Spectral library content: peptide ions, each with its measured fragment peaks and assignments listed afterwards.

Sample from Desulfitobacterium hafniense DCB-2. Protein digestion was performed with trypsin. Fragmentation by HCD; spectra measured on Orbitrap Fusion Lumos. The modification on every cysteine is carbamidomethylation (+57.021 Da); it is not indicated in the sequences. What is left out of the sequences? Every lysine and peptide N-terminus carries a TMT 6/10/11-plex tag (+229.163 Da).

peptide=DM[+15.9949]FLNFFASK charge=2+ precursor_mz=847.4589
"815.46","100" precursor-64^2+
"230.17","71" intact tag
"178.25","65"
"521.29","37"
"345.20","37" b1
"575.31","35" b3-64
"802.43","33" b5-64
"996.54","32"
"376.28","32" y1
"463.31","28" y2
"681.42","26" y4
"534.35","26" y3
"317.20","22" a1
"547.31","22"
"828.49","21" y5
"688.39","20" b4-64
"942.53","20" y6
"949.50","20" b6-64
"1472.78","19"
"1471.78","18"
"428.24","17" b2-64
"273.21","16"
"1167.61","16" b8-64
"1096.57","15" b7-64
"1055.61","15" y7
"1202.69","14" y8
"660.40","14"
"1474.79","13"
"400.24","11"
"921.51","10"
"1285.72","9" y9-64
"806.95","9"
"752.39","9" b4
"1068.57","9"
"186.15","8"
"1160.57","7" b7
"1400.75","7"
"815.51","6"
"1254.64","6" b9-64
"1200.66","6"
"985.50","6" a6
"774.44","6"
"882.50","6"
"785.40","6"
"611.31","6" a3
"1079.54","6"
"720.66","6"
"120.08","6" F immonium
"434.23","5"
"1301.51","5"
"430.38","5"
"344.05","5"
"526.42","5"
"173.15","5"
"188.16","5"
"492.23","5" b2
"480.91","5"
"1013.50","5" b6
"311.21","5"
"179.43","5"
"1059.46","5"
"235.96","5"
"226.99","5"
"299.80","5"
Confidence in the match: 99%

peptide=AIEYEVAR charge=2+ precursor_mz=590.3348
"835.44","100" b5
"543.34","70" b3
"1022.53","68"
"175.12","64" y1
"1021.53","51"
"706.40","49" b4
"1025.54","45"
"230.17","43" intact tag
"1024.54","39"
"301.21","33" b1
"637.33","28" y5
"345.23","26" y3
"414.29","24" b2
"807.45","23" a5
"879.46","21" y7
"950.50","21"
"136.08","20" Y immonium
"934.51","19" b6
"273.21","19" a1
"158.09","17" y1-17
"229.13","17" y2-17
"293.11","16" int(EY)
"766.38","15" y6
"1004.51","13"
"1007.52","10"
"678.41","10" a4
"515.34","9" a3
"243.14","9" int(IE)
"246.16","9" y2
"386.30","8" a2
"422.16","8" int(EYE)
"102.06","8" E immonium
"489.29","7"
"265.12","7" int(EY-28)
"328.20","6" y3-17
"116.07","6"
"562.34","6"
"906.52","6" a6
"114.07","5"
"188.16","5"
"112.09","5" R-17 immonium
"474.27","4" y4
"1005.54","4" b7
"275.10","4" int(EY-18)
"247.11","4"
"404.15","4" int(EYE-18)
"171.11","4" int(VA)
"115.09","4"
"392.18","4" int(YEV)
"535.24","4" int(IEYE)
"186.15","4"
"406.20","4" int(IEY)
"186.12","3"
"620.31","3" y5-17
"314.17","3"
"215.14","3" int(IE-28)
"178.25","3"
"581.33","3" precursor-18^2+
"173.15","3"
"461.29","3"
"176.16","3"
"185.13","2"
"748.37","2" y6-18
"157.13","2"
Confidence in the match: 99%

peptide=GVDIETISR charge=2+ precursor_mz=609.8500
"501.29","100" b3
"486.20","85"
"1061.56","66"
"718.41","64" y6
"743.42","62" b5
"230.17","52" intact tag
"175.12","49" y1
"1060.56","44"
"844.46","42" b6
"199.07","42"
"614.37","36" b4
"268.09","36"
"476.28","34" y4
"1064.57","31"
"250.08","29"
"444.19","29"
"200.10","26"
"1063.57","25"
"376.28","24"
"826.45","24" b6-18
"245.13","24" y2-17
"216.10","22"
"485.20","20"
"468.19","19"
"600.85","17" precursor-18^2+
"285.12","17"
"181.06","17"
"1043.54","17"
"989.53","17"
"427.17","16"
"158.09","16" y1-17
"833.44","15" y7
"178.25","15"
"287.19","15" b1
"303.13","14"
"397.16","14"
"386.26","14" b2
"358.27","13" a2
"101.07","13"
"262.15","13" y2
"286.10","12"
"1046.55","11"
"816.47","10" a6
"240.10","10"
"443.19","10"
"800.44","10"
"379.14","10"
"112.04","10"
"409.16","10"
"888.36","10"
"475.35","10"
"345.20","10"
"267.11","9"
"831.34","9"
"715.42","9" a5
"136.08","9"
"201.12","9"
"338.12","9"
"396.15","9"
"287.14","9"
"198.09","8"
"638.41","8"
"187.14","8"
"270.11","8"
Confidence in the match: 99%

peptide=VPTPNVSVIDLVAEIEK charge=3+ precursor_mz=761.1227
"505.32","100" y2
"527.34","99" b3
"818.49","98" y5
"738.44","90" b5
"453.77","80"
"906.53","78" b7-18
"376.28","66" y1
"618.41","62" y3
"747.45","55" y4
"837.51","43" b6
"924.54","43" b7
"503.30","43"
"230.17","43" intact tag
"329.24","40" b1
"1251.72","38" b10
"1023.61","37" b8
"419.26","35"
"917.56","32" y6
"462.77","25"
"212.10","22" int(PN)
"380.19","20"
"369.72","18"
"328.19","15" int(VID)
"363.17","15"
"444.76","14"
"229.12","14" int(ID)
"415.22","14" int(SVID)
"509.33","12" b3-18
"809.51","12" a6
"187.11","12" int(VS)
"445.26","12"
"729.44","12" y4-18
"1145.67","12" y8
"159.11","11" int(VS-28)
"360.72","11"
"301.25","11" a1
"487.31","9" y2-18
"311.17","8" int(PNV)
"1030.64","8" y7
"185.17","8" int(VI-28)
"995.61","7" a8
"405.26","7"
"512.31","6"
"201.12","6" int(ID-28)
"725.39","6"
"303.70","6"
"213.16","6" int(VI)
"1258.75","6" y9
"568.85","6"
"1005.60","6" b8-18
"923.49","6"
"201.09","6" int(AE)
"342.20","5" int(IDL)
"1136.69","5" b9
"439.77","5"
"483.32","5"
"1364.80","5" b11
"266.15","5"
"410.74","5"
"312.70","5"
"171.11","5" int(VA)
"480.79","4"
"300.16","4" int(VAE)
"489.31","4"
Confidence in the match: 99%

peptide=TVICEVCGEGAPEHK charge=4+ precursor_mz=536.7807
"739.43","100" y4
"543.37","86" b3
"430.29","82" b2
"832.45","82" b5
"522.82","55"
"370.22","55" y4^2+
"513.34","52" y2
"376.28","45" y1
"133.04","41" C(cam) immonium
"703.40","41" b4
"612.40","34"
"257.17","31" y2^2+
"230.17","30" intact tag
"331.22","22" b1
"804.45","22" a5
"472.30","21"
"607.30","20" y9^2+
"527.28","19" y8^2+
"642.38","16" y3
"102.06","16" E immonium
"110.07","15" H immonium
"244.09","15" int(GEG)
"290.08","14" int(CE)
"534.31","13"
"434.25","13" y6^2+
"458.30","13"
"867.49","12" y6
"347.10","12" int(CGE)
"675.41","11" a4
"187.07","11" int(GE)
"218.06","11" int(CG)
"515.38","11" a3
"402.29","10" a2
"199.07","10"
"931.52","10" b6
"312.69","9" y3-18^2+
"199.11","9" int(PE-28)
"404.13","8" int(CGEG)
"440.90","8"
"373.12","8"
"915.51","8"
"227.10","8" int(PE)
"405.74","7" y5^2+
"887.51","7"
"287.14","7"
"447.31","7"
"116.02","6"
"183.11","6"
"548.36","6"
"475.16","6"
"810.47","6" y5
"440.57","5"
"471.80","5"
"914.51","5"
"498.77","5" y7^2+
"624.37","5" y3-18
"660.85","5"
"321.69","5" y3^2+
"489.77","5" y7-18^2+
"393.23","5"
"447.17","5"
"598.79","5" y9-17^2+
"306.70","5"
"1053.56","5" y8
Confidence in the match: 99%

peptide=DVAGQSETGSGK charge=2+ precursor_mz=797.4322
"345.20","100" b1
"230.17","71" intact tag
"1436.73","51"
"444.27","49" b2
"894.48","44" y7
"1079.56","43" y9
"515.31","43" b3
"1435.73","42"
"678.40","39" y5
"1150.59","38" y10
"700.39","36" b5
"416.27","35" a2
"577.35","30" y4
"1439.73","28"
"572.33","28" b4
"916.46","27" b7
"788.43","22" precursor-18^2+
"1249.66","21" y11
"1438.74","20"
"433.30","19" y2
"672.39","18" a5
"787.42","17" b6
"807.44","16" y6
"273.21","15"
"1364.69","15"
"178.25","15"
"520.33","15" y3
"1074.53","15" b9
"589.35","14"
"1017.51","13" b8
"376.28","12" y1
"888.47","11" a7
"1418.71","11"
"1161.56","10" b10
"1133.57","9" y10-17
"487.31","9" a3
"1022.54","9" y8
"1236.59","9"
"1421.72","8"
"188.16","7"
"1005.51","7" y8-17
"759.42","6" a6
"1218.58","6" b11
"775.42","5"
"898.45","5" b7-18
"1417.72","5"
"186.15","5"
"769.41","5" b6-18
"173.15","4"
"876.47","4" y7-18
"1143.55","4" b10-18
"176.16","4"
"999.50","4" b8-18
"921.43","4"
"1132.58","4" y10-18
"1062.53","3" y9-17
"993.47","3"
"520.27","3"
"230.18","3"
"1406.70","3"
"1004.53","3" y8-18
"443.28","3"
"1061.54","3" y9-18
"1346.67","3"
Confidence in the match: 99%